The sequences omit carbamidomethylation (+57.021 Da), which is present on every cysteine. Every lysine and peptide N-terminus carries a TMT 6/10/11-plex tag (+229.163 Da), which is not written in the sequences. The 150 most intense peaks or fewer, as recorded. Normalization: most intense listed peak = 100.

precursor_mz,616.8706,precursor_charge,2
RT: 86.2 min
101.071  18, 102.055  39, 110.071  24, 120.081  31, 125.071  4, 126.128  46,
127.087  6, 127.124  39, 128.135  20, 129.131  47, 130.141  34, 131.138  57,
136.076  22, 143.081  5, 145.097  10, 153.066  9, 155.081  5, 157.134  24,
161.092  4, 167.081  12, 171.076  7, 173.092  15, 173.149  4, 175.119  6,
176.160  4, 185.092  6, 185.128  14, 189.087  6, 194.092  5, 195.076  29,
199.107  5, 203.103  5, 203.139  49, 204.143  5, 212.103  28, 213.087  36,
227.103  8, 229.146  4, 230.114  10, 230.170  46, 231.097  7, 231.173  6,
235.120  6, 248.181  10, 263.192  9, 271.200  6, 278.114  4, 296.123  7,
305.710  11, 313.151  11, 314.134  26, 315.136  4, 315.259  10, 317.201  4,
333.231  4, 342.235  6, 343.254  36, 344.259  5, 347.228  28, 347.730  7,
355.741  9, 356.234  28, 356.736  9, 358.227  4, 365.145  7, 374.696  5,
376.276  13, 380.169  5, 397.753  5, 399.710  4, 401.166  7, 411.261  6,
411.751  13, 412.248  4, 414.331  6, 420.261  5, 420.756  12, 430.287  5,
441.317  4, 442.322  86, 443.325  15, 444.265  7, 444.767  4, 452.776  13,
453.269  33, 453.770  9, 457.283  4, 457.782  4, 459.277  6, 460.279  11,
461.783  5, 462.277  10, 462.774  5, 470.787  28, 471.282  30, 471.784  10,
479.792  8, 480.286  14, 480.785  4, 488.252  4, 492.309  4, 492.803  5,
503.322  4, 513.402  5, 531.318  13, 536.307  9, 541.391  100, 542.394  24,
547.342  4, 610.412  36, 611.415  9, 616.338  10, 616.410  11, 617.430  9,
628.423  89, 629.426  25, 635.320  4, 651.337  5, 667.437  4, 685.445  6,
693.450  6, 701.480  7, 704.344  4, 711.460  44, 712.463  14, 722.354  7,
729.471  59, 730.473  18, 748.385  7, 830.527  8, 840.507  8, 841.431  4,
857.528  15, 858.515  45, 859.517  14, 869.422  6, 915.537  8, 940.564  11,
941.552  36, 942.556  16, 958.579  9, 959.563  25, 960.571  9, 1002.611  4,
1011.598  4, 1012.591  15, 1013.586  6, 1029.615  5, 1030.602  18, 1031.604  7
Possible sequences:
1. LVVSTQ(deam)TALA [99%]
Error: +3.2 ppm
Share of listed intensity explained: 56%
Cleavages seen: 8 of 9
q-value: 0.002
Protein match: Albumin (ALB, P02769)
Position in protein: 598-607
Species: Bos taurus
Observed mass: 1231.727 Da
Assigned peaks: 541.391 -> b3 | 628.423 -> b4 | 442.322 -> b2 | 729.471 -> b5 | 131.138 -> reporter | 203.139 -> y2 | 129.131 -> reporter | 230.170 -> intact tag | 126.128 -> reporter | 858.515 -> b6 | 711.460 -> b5-H2O | 127.124 -> reporter | 213.087 -> int TQ(deam)-H2O | 343.254 -> b1 | 941.552 -> b7-H2O | 610.412 -> b4-H2O | 130.141 -> reporter | 629.426 -> b4 13C | 959.563 -> b7 | 542.394 -> b3 13C | 128.135 -> reporter | 730.473 -> b5 13C | 1030.602 -> b8 | 942.556 -> b7-H2O 13C | 1012.591 -> b8-H2O | 443.325 -> b2 13C | 173.092 -> int TA | 859.517 -> b6 13C | 712.463 -> b5-H2O 13C | 185.128 -> y2-H2O | 145.097 -> int TA-CO | 315.259 -> a1 | 960.571 -> b7 13C | 611.415 -> b4-H2O 13C | 840.507 -> b6-H2O | 1031.604 -> b8 13C | 701.480 -> a5 | 231.097 -> int TQ(deam) | 171.076 -> int ST-H2O | 414.331 -> a2 | 231.173 -> intact tag 13C | 1013.586 -> b8-H2O 13C | 189.087 -> int ST | 155.081 -> int TA-H2O | 203.103 -> int TQ(deam)-CO | 204.143 -> y2 13C | 344.259 -> b1 13C | 161.092 -> int ST-CO

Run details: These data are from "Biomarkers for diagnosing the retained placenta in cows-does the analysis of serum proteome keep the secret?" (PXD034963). Sample source (organism): Bos taurus. The study asked whether the serum proteome of dairy cows reveals biomarkers of retained placenta. Serum collected 12-24 h after calving from 9 cows with retained placenta and 6 with physiologic puerperium was compared by TMT-labelled LC-MS/MS, with each run holding five samples plus a pooled internal standard. Conditions of this sample: material: serum; time: 12-24 h after calving; mixed groups: retained placenta and physiologic puerperium samples plus pooled internal standard. Proteins were subjected to digestion with trypsin. Which instrument? Q Exactive.